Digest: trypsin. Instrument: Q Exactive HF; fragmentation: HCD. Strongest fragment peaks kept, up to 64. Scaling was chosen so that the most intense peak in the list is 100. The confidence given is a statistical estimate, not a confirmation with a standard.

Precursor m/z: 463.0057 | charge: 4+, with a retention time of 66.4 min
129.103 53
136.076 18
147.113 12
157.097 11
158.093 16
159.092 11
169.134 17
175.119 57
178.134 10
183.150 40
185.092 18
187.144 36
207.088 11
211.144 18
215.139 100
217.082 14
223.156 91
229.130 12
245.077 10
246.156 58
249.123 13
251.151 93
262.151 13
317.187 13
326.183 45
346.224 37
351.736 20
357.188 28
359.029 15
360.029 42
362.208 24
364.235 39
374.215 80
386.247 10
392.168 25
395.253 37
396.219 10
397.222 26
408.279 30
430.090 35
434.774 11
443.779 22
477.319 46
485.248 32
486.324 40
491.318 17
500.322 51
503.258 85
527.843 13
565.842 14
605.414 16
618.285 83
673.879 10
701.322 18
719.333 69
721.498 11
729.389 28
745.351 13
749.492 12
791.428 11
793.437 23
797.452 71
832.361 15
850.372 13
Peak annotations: 175.119: y_1 | 246.156: y_2 | 374.215: y_3 | 503.258: y_4 | 618.285: y_5 | 719.333: y_6 | 850.372: y_7 | 251.151: b_2 | 364.235: b_3 | 477.319: b_4 | 605.414: b_5 | 351.736: b_6++ | 395.253: b_7++ | 443.779: b_8++ | 500.322: b_9++ | 565.842: b_10++ | 673.879: b_12++ | 158.093: y_1-NH3 | 229.130: y_2-NH3 | 357.188: y_3-NH3 | 485.248: y_4-H2O | 701.322: y_6-H2O | 832.361: y_7-H2O | 346.224: b_3-H2O | 386.247: b_7-H2O++ | 434.774: b_8-H2O++ | 491.318: b_9-H2O++ | 729.389: b_13-H2O++ | 223.156: a_2 | 157.097: int. PS-CO | 183.150: int. PI-CO | 185.092: int. PS | 211.144: int. PI | 217.082: int. TD | 245.077: int. DQ[+0.9840]
ID: HILLKPSPIMTDQ[+0.9840]QAR [95%]
Chemical formula: C81H137N23O24S
Mass error: +0.5 ppm
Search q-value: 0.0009
Observed mass: 1847.994 Da